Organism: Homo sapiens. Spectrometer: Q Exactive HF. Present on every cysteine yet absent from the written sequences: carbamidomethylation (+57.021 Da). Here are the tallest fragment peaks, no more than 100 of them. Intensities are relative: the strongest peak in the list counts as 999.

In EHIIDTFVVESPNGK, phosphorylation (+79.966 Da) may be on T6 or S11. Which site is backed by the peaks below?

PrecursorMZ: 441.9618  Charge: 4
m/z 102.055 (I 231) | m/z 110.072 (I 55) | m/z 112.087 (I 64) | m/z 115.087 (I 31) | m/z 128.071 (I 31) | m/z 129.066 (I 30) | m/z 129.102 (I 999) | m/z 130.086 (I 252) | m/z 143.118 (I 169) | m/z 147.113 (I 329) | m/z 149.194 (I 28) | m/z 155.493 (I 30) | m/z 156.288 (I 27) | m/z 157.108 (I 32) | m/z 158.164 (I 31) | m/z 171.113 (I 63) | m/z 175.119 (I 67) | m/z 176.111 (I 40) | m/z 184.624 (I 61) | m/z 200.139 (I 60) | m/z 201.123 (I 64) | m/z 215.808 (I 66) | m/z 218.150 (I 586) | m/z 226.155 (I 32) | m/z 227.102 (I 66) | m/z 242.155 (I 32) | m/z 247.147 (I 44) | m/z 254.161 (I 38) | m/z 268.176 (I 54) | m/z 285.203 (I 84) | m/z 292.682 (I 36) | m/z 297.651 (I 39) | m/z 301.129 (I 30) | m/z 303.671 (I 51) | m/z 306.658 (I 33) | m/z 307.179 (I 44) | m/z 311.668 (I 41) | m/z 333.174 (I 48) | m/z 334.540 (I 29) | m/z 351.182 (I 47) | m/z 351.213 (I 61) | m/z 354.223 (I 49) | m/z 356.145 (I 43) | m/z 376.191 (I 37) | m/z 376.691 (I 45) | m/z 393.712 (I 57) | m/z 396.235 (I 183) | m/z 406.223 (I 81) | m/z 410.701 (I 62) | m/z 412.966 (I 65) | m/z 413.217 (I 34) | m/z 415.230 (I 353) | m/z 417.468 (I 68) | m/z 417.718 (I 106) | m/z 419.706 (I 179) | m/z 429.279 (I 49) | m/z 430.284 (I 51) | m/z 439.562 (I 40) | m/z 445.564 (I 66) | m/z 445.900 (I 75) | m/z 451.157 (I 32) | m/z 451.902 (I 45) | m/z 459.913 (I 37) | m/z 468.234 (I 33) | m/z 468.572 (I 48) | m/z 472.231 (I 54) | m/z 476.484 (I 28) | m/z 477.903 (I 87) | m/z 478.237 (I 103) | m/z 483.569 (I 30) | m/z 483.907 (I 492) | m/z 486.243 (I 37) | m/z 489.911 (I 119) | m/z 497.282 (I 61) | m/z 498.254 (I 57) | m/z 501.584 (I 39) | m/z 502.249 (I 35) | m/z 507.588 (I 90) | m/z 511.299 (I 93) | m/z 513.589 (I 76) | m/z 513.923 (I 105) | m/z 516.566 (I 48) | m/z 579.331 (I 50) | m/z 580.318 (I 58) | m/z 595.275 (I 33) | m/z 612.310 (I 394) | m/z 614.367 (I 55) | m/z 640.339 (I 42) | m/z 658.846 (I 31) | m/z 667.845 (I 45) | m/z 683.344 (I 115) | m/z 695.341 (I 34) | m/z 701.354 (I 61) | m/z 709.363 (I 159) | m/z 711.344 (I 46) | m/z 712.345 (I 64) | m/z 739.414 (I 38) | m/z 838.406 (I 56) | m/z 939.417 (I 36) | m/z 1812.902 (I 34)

The modification is assigned to S11: EHIIDTFVVES[+79.9663]PNGK. Placement on S11 fits y6²⁺ at 356.145, b8²⁺ at 478.237 and b6 at 709.363; placement on T6 does not.

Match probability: 95%
Peak annotations: 102.055 [a1], 110.072 [immonium H], 129.102 [y1-H2O], 130.086 [y1-NH3], 147.113 [y1], 247.147 [b4²⁺], 356.145 [y6²⁺], 406.223 [y8-H3PO4²⁺], 415.230 [y4], 417.468 [p-H3PO4⁴⁺], 417.718 [p-H3PO4⁴⁺ M+1], 419.706 [b7-H2O²⁺], 478.237 [b8²⁺], 709.363 [b6], 712.345 [y7-H3PO4], 838.406 [b7-H2O]